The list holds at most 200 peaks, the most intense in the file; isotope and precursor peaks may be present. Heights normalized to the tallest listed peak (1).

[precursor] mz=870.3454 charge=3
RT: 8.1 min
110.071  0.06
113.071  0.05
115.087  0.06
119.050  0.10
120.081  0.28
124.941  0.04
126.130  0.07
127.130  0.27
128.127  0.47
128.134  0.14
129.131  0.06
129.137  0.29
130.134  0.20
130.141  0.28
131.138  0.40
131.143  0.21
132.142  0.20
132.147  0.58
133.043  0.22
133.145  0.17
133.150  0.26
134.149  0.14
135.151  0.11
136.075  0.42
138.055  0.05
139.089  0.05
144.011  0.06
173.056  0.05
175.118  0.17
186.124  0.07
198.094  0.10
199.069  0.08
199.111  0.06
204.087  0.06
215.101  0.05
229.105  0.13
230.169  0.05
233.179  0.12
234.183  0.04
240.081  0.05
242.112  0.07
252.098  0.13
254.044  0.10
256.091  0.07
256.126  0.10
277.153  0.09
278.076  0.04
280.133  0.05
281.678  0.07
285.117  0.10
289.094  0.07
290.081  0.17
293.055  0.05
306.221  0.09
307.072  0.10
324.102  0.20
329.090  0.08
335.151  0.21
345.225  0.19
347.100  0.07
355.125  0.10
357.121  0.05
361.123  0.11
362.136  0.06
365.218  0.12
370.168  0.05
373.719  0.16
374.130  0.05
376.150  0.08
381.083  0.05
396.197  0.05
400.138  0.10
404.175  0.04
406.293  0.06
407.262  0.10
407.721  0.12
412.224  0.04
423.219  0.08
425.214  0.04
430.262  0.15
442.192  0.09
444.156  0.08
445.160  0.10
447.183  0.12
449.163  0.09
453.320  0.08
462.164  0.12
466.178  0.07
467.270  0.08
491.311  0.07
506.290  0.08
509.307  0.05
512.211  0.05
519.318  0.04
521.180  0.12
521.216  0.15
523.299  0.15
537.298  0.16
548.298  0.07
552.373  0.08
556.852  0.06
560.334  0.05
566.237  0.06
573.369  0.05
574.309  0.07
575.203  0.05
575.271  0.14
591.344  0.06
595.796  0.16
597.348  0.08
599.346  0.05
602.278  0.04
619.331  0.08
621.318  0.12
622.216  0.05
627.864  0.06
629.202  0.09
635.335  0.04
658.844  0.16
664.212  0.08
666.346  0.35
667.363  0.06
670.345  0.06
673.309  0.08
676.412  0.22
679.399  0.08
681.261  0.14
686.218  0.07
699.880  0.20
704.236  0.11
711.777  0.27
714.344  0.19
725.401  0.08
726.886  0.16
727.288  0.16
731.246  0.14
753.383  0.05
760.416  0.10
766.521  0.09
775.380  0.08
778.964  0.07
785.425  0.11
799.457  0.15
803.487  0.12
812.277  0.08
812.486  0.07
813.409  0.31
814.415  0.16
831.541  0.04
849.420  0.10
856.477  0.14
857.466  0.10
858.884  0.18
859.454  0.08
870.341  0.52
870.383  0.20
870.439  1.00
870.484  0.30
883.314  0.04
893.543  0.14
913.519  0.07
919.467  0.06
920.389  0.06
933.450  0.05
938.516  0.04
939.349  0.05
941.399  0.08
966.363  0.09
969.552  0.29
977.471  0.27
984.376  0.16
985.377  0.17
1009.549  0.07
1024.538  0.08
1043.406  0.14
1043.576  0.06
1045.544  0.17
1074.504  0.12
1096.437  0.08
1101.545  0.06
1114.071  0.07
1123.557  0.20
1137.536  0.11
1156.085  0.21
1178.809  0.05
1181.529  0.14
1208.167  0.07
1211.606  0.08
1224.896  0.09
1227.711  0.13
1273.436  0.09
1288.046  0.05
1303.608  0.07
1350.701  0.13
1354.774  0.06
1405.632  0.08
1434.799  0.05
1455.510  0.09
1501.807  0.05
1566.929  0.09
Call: [TMTpro]-TMEFYC[Carbamidomethyl]EAC[Carbamidomethyl]ETAMC[Carbamidomethyl]GEC[Carbamidomethyl]R 0.99
PTMs: a TMTpro tag on the N-terminus, carbamidomethylation on C6, carbamidomethylation on C9, carbamidomethylation on C14 and carbamidomethylation on C17
Chemical formula: C98[13C]7H162N26[15N]2O37S6
Calculated mass: 2608.0155 Da
Precursor error: -0.5 ppm
Explained intensity: 32%
Bond coverage: 10 of 17
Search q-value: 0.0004
Protein match: Tripartite motif-containing protein 3 (TRIM3, O75382)
Organism: Homo sapiens
Measured neutral mass: 2608.014 Da
Order taken from the database: T1-M2, Y5-A8, C9-E10, M13-C14, G15-E16
Fragment matches: F immonium 120.081, tag reporter 126.130, tag reporter 127.130, tag reporter 128.127, tag reporter 128.134, tag reporter 129.131, tag reporter 129.137, tag reporter 130.134, tag reporter 130.141, tag reporter 131.138, tag reporter 131.143, tag reporter 132.142, tag reporter 132.147, C(cam) immonium 133.043, tag reporter 133.145, tag reporter 133.150, tag reporter 134.149, tag reporter 135.151, Y immonium 136.075, y1 175.118, y2 335.151, a2 509.307, y4 521.216, b2 537.298, y5-NH3 664.212, b3 666.346, y6 812.277, b4 813.409, b4 M+1 814.415, parent^3+ 870.341, y7 883.314, y8-H2O 966.363, y8 984.376, y8 M+1 985.377, y10 1273.436, y12-H2O 1455.510

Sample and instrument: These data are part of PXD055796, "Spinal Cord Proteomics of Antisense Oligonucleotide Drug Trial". Sample from Homo sapiens. Sample details: run type: fraction series; material: spinal cord tissue; extract: high-pH reversed-phase peptide fraction; fraction: 49. Proteolysis was carried out with trypsin. Data were collected with HCD fragmentation on Orbitrap Astral.